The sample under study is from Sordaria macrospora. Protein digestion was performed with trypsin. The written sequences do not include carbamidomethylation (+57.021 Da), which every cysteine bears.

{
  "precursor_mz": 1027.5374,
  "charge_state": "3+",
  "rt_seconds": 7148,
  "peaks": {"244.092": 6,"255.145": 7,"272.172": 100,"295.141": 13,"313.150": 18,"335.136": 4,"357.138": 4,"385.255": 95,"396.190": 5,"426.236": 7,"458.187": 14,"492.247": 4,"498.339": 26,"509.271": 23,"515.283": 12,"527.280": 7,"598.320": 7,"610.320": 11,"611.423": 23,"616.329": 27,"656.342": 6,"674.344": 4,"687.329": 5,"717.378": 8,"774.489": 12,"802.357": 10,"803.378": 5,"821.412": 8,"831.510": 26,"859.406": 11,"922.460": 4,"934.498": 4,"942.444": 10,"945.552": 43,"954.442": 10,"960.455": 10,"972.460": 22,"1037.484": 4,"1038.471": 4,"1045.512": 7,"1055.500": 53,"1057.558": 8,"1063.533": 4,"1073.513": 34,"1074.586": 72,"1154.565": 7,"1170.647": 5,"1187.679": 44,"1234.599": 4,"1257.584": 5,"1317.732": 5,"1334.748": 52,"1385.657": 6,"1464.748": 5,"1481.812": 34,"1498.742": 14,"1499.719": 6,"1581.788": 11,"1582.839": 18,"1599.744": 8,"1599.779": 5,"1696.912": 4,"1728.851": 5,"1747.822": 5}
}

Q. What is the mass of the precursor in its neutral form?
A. 3079.590 Da, from (m/z − 1.00728) × 3.

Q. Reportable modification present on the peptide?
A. Yes, modified as follows: acetylation on the N-terminus.

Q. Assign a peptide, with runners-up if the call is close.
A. [Acetyl]-ADQTKTDGLTPSQLTFFLENGYLIIPR - 0.99

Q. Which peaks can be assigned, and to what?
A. 244.092 [int. DQ] | 255.145 [y2-NH3+] | 272.172 [y2+] | 295.141 [int. PSQ-H2O] | 313.150 [int. PSQ] | 335.136 [int. NGY] | 357.138 [b3+] | 385.255 [y3+] | 396.190 [int. TFF] | 426.236 [int. PSQL] | 458.187 [b4+] | 498.339 [y4+] | 509.271 [int. LTFF] | 527.280 [int. PSQLT] | 611.423 [y5+] | 687.329 [b6+] | 774.489 [y6+] | 802.357 [b7+] | 831.510 [y7+] | 945.552 [y8+] | 954.442 [b9-H2O+] | 972.460 [b9+] | 1045.512 [a10+] | 1055.500 [b10-H2O+] | 1057.558 [y9-NH3+] | 1073.513 [b10+] | 1074.586 [y9+] | 1170.647 [y10-NH3+] | 1187.679 [y10+] | 1257.584 [b12+] | 1317.732 [y11-NH3+] | 1334.748 [y11+] | 1385.657 [b13+] | 1481.812 [y12+] | 1498.742 [b14+] | 1581.788 [b15-H2O+] | 1599.779 [b15+] | 1728.851 [b16-H2O+]

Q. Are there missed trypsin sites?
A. Yes: after K5 (1 in all).